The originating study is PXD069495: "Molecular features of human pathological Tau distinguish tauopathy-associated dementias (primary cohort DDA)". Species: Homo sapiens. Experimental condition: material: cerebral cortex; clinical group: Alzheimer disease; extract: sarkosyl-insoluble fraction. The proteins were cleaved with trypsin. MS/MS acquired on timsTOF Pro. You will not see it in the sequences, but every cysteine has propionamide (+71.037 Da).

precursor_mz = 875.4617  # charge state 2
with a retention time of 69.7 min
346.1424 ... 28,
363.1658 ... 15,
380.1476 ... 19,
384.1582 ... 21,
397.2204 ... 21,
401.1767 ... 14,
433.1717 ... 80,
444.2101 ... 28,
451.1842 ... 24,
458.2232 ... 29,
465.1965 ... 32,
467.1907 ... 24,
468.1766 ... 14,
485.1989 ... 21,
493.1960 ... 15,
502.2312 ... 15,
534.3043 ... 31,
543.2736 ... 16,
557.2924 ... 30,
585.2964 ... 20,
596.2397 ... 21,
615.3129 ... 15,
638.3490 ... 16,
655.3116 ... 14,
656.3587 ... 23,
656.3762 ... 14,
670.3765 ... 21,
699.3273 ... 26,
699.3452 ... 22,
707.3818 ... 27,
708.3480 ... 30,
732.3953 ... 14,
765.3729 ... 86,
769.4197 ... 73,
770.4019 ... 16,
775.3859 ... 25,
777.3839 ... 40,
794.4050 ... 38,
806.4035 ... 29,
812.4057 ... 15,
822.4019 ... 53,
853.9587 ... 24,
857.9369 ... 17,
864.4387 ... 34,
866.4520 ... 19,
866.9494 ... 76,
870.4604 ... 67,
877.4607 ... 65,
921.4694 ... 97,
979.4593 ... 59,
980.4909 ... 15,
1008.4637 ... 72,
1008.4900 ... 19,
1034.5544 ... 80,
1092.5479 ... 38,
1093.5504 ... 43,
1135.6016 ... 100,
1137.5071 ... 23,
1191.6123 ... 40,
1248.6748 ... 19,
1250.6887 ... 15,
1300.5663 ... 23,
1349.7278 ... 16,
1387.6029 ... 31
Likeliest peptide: QDR[Deamidated]TLTIVDTGIGMTK, 40%
Matched peaks: b3-NH3 (384.1582) | b3 (401.1767) | b4-NH3 (485.1989) | b4 (502.2312) | b5 (615.3129) | b6-NH3 (699.3273) | y7 (707.3818) | b7-NH3 (812.4057) | y8 (822.4019) | precursor-H2O++ (866.4520) | precursor-NH3++ (866.9494) | y9 (921.4694) | y10 (1034.5544) | y11 (1135.6016) | y12 (1248.6748) | y13 (1349.7278)